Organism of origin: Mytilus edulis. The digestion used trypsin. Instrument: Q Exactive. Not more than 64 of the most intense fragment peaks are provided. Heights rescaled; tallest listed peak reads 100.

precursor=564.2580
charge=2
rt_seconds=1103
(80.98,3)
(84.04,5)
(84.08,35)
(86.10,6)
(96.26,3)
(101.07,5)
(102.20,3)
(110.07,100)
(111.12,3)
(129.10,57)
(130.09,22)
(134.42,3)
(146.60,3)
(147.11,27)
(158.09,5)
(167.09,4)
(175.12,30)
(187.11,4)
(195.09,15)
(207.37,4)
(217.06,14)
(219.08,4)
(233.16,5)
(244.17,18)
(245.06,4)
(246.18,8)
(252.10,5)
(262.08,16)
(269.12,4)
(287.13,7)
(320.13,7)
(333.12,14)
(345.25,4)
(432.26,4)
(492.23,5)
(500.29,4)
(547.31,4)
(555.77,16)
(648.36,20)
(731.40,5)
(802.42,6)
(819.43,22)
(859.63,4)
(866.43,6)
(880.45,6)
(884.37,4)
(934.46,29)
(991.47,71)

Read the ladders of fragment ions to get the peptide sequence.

The 2+ precursor at m/z 564.2580 corresponds to a neutral mass of 1126.501 Da.

Here is the y series, read from the C-terminus and starting from water plus a proton (19.018):
y1 147.11: +128.09 = K
y2 246.18: +99.07 = V
y3 345.25: +99.07 = V
y5 547.31: +202.06 = a gap (could be A + M, or D + S, in either order)
y6 648.36: +101.05 = T
y8 866.43: +218.07 = a gap (could be A + M(+15.99), or M + S, in either order)
Subtracting the last y ion from MH+: 261.08 = a gap (could be C(+57.02) + T, or M(+15.99) + N, in either order)

Stepping through the b ions from the N-terminus, beginning from a proton (1.007):
b2 262.08: +261.07 = a gap (could be C(+57.02) + T, or M(+15.99) + N, in either order)
b3 333.12: +71.04 = A

Across the two ladders, b 333.12 to the complement of y 648.36: 147.04 = M(+15.99)

Partial sequence: [gap 261.07]AM[Oxidation]T[gap 202.06]VVK.

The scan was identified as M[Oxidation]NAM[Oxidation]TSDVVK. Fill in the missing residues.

Gap 261.07 -> M[Oxidation]N (261.078)
Gap 202.06 -> SD (202.059)
The whole peptide comes to 1126.500 Da, against 1126.501 measured.

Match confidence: 99%
Fragment matches:
y1-H2O 129.10
immonium K-NH3 84.08
y1 147.11
y1-NH3 130.09
y6 648.36
b2 262.08
b3 333.12
y2 246.18
y8 866.43
y3 345.25
y5 547.31
b2-NH3 245.06